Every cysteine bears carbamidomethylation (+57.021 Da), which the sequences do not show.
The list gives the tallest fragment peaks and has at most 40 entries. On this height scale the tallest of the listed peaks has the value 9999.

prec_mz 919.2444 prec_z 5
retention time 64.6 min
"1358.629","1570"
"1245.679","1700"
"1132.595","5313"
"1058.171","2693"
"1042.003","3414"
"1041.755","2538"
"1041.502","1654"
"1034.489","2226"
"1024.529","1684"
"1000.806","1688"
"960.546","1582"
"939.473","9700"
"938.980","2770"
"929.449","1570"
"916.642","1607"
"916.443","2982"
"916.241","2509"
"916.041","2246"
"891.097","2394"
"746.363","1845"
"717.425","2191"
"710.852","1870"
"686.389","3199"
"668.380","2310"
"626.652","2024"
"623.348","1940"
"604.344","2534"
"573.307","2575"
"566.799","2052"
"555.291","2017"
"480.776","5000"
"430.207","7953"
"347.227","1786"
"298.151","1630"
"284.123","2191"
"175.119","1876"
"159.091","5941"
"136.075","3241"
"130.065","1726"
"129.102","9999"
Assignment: KWDPYKQGFGNVATNTDGKNYCGLPGEYWLGN(deam)DKISQLTR (probable)
Modified residues: deamidation on N32
Molecular formula: C205H303N55O64S
Monoisotopic mass: 4591.1867 Da
Bond coverage: 12 of 39
Protein: Fibrinogen beta chain (FGB, P02675)
Species: Homo sapiens
Residues the ladder does not order: K1-D3, P4-V12, N15-C22, G23-L24, P25-W29, G31-N32, D33-K34, S36-T39
Assigned peaks: 136.075: imm. Y | 159.091: imm. W | 175.119: y1 | 284.123: internal PGE | 298.151: b2-NH3 | 430.207: b3 | 480.776: y8^2 | 566.799: y10^2 | 604.344: y5 | 623.348: y11^2 | 626.652: y16^3 | 710.852: b12^2 | 717.425: y6 | 929.449: b7-NH3 | 939.473: y16^2 | 960.546: y8 | 1000.806: y26^3 | 1024.529: y18^2 | 1034.489: y27^3 | 1058.171: y28^3 | 1132.595: y10 | 1245.679: y11

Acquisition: The sample under study is from Homo sapiens. The sample: material: ejaculated spermatozoa. Digestion protease: trypsin. Dissociation method: HCD.